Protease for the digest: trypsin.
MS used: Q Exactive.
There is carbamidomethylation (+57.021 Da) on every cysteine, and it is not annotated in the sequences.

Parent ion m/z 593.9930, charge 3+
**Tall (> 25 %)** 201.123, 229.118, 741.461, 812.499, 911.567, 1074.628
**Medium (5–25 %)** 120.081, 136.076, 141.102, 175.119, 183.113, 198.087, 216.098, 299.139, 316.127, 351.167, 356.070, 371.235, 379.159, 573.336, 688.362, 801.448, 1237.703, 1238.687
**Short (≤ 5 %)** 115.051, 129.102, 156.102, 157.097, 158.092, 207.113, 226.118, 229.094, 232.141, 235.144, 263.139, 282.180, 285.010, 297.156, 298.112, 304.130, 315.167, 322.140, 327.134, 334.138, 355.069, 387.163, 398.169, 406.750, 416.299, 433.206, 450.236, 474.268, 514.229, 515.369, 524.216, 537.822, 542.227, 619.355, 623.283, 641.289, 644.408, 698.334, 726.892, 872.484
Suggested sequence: DLVGSAYYVAPEVLKR
How sure: confident
Next best: nothing close
Theoretical neutral mass: 1778.9567 Da | Share of listed intensity explained: 77% | Cleavages seen: 11 of 15
Interpreted peaks: 129.102 internal VG-CO, 136.076 Imm-Y, 157.097 internal VG, 158.092 y1-NH3, 175.119 y1, 198.087 internal GSA-H2O, 201.123 a2, 216.098 internal GSA, 229.118 b2, 235.144 internal YV-CO, 263.139 internal YV, 299.139 internal YY-CO, 304.130 internal SAY-H2O, 315.167 internal VGSA, 322.140 internal SAY, 327.134 internal YY, 371.235 y6²⁺, 379.159 internal GSAY, 398.169 internal AYY, 406.750 y7²⁺, 416.299 y3, 515.369 y4, 537.822 y9²⁺, 619.355 y10²⁺, 644.408 y5, 726.892 y13²⁺, 741.461 y6, 812.499 y7, 911.567 y8, 1074.628 y9, 1237.703 y10